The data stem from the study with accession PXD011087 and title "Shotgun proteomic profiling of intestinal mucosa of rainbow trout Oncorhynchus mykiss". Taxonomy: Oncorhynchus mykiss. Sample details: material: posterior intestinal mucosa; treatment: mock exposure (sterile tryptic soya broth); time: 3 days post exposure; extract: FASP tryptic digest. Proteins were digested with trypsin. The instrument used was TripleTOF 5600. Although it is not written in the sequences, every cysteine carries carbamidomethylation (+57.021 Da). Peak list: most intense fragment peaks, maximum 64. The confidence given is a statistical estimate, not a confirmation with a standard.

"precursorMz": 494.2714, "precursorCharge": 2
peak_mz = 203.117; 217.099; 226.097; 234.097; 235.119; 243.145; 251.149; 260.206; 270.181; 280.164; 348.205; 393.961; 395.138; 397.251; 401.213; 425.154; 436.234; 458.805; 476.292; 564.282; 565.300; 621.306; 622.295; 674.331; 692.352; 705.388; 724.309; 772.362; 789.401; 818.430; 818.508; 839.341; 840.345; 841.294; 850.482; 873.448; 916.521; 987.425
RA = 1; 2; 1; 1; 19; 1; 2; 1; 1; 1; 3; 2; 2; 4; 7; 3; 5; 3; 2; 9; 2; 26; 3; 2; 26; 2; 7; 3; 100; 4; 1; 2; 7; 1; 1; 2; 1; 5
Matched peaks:
m/z 436.23: y(4)
m/z 564.28: y(5)
m/z 621.31: y(6)
m/z 692.35: y(7)
m/z 772.36: y(8)-NH3
m/z 789.40: y(8)
Rank 1: VVPAGQGFGR [0.99]
Modified residues: none
Calculated monoisotopic mass: 986.5298 Da
Mass error: -1.5 ppm
Share of listed intensity explained: 63%
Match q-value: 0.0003
Neutral mass: 986.528 Da
Order not shown by the fragments: G7-R10